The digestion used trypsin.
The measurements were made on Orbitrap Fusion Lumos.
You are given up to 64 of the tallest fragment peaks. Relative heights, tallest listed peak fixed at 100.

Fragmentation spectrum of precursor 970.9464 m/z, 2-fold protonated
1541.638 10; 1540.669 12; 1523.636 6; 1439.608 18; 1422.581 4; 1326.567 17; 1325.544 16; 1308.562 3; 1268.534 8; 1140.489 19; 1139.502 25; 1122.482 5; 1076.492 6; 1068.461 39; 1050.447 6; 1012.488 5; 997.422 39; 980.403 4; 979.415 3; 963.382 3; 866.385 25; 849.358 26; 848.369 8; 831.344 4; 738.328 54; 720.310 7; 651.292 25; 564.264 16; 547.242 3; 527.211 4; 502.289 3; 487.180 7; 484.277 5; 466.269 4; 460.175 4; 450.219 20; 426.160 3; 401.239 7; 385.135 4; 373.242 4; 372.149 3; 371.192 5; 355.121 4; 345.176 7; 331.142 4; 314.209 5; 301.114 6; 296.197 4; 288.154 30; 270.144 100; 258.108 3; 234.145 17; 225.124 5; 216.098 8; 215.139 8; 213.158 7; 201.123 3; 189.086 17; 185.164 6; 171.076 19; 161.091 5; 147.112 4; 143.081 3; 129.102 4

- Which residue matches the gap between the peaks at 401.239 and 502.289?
  They sit 101.050 apart, and that matches threonine (T) (residue mass 101.048).

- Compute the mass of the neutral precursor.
  Taking the proton mass 1.00728 off the m/z and then multiplying by 2 gives 1939.878 Da.

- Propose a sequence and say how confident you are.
  STVLTNGEAAMQSSNSESK, very strong, 99%

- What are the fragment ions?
  y1-H2O = 129.102 | int. AA = 143.081 | y1 = 147.112 | a2 = 161.091 | b2-H2O = 171.076 | int. VL-CO = 185.164 | b2 = 189.086 | int. TV = 201.123 | int. VL = 213.158 | int. LT = 215.139 | int. TN = 216.098 | y2 = 234.145 | int. GEA = 258.108 | b3-H2O = 270.144 | b3 = 288.154 | int. TVL-H2O = 296.197 | int. NGE = 301.114 | int. TVL = 314.209 | int. AMQ = 331.142 | y3-H2O = 345.176 | int. NGEA = 372.149 | a4 = 373.242 | b4 = 401.239 | y4 = 450.219 | b5-H2O = 484.277 | b5 = 502.289 | y5-NH3 = 547.242 | y5 = 564.264 | y6 = 651.292 | y14^2 = 720.310 | y7 = 738.328 | y8-H2O = 848.369 | y8-NH3 = 849.358 | y8 = 866.385 | y9-H2O = 979.415 | y9-NH3 = 980.403 | y9 = 997.422 | y10-H2O = 1050.447 | y10 = 1068.461 | y11-NH3 = 1122.482 | y11 = 1139.502 | y12 = 1268.534 | y13 = 1325.544 | y14-NH3 = 1422.581 | y14 = 1439.608 | y15-NH3 = 1523.636 | y15 = 1540.669

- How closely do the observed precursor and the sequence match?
  The deviation from the calculated m/z of 970.9469 is -0.5 ppm.

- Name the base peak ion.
  m/z 270.144 is identified as b3-H2O, representing the first 3 residues (STV), charge 1+ after loss of water.

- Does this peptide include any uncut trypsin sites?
  Zero.